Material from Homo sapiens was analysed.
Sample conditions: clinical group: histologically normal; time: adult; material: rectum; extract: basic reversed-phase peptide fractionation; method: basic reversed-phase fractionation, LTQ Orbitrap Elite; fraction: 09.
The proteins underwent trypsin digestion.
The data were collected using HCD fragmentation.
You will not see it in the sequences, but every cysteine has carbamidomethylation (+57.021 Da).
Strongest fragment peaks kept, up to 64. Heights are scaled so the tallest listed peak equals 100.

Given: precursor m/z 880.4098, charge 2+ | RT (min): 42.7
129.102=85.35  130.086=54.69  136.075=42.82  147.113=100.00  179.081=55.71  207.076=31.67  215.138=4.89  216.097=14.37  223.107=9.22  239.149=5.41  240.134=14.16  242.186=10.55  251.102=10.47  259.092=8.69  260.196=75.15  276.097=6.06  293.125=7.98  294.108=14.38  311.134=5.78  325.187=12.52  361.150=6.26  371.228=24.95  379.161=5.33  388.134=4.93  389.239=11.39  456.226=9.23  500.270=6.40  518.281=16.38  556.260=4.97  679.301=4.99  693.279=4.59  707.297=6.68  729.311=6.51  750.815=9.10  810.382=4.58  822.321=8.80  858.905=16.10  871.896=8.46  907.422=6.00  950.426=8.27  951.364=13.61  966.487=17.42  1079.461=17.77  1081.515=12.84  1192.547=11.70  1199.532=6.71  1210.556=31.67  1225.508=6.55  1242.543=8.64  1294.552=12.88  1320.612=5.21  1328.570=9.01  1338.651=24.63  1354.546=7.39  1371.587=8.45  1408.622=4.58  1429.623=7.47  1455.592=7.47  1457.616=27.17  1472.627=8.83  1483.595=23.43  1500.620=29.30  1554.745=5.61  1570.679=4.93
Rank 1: [+43.0058]-YSQKEDRYEEEIK
Est. probability: 0.99
Next best: none
Monoisotopic mass: 1758.8061 Da
Share of listed intensity explained: 75%
Bond coverage: 11 of 12
Protein: Tropomyosin alpha-1 chain (TPM1, P09493)
Protein positions: 214-226
Taxon: Homo sapiens
Explained peaks:
  147.11 y1
  129.10 y1-H2O
  260.20 y2
  179.08 a1
  130.09 y1-NH3
  136.08 imm. Y
  207.08 b1
  1210.56 y9
  1500.62 b11
  371.23 y3-H2O
  1338.65 y10
  1483.60 b11-NH3
  966.49 y7
  518.28 y4
  294.11 b2
  216.10 internal SQ
  1081.52 y8
  1192.55 y9-H2O
  389.24 y3
  242.19 y2-H2O
  750.82 b11++
  1472.63 a11
  259.09 internal EE
  1242.54 b9
  871.90 parent-NH3++
  1371.59 b10
  950.43 b7
  1354.55 b10-NH3
  1225.51 b9-NH3
  500.27 y4-H2O
  276.10 b2-H2O
  679.30 b5
  388.13 internal EEE
  810.38 y6